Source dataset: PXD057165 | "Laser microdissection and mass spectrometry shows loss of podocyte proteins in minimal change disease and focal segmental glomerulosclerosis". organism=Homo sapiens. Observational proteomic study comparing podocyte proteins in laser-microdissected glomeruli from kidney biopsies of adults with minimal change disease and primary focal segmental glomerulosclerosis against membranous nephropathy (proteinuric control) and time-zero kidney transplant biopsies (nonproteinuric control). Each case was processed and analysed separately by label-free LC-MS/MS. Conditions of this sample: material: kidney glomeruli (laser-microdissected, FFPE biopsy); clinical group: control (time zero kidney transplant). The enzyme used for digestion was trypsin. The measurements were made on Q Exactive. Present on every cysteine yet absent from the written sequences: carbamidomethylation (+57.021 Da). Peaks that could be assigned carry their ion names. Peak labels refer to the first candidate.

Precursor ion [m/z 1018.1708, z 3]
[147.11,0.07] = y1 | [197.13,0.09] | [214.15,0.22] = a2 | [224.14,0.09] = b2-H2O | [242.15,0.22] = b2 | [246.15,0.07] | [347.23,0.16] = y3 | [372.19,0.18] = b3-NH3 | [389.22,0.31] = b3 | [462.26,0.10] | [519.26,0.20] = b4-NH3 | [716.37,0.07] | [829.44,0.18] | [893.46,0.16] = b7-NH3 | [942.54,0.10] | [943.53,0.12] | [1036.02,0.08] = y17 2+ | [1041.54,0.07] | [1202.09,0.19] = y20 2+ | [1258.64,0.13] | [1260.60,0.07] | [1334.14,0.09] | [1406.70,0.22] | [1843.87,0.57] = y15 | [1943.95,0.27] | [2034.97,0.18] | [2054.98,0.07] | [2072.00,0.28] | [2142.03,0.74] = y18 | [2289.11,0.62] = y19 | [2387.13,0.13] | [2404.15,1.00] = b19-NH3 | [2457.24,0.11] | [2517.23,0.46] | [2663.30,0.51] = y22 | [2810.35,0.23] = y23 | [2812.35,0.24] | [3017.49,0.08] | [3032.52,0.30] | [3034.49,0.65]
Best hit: QLFFLNFAQVWCGTYRPEYAVNSIK isolated at M+1 (confidence 20%) / QLFFLNFAQVWCGTYRPEYAVN[Deamidated]SIK (confidence 20%) / QLFFLN[Deamidated]FAQVWCGTYRPEYAVNSIK (confidence 15%)
Observed mass: 3051.491 Da (M+1 peak)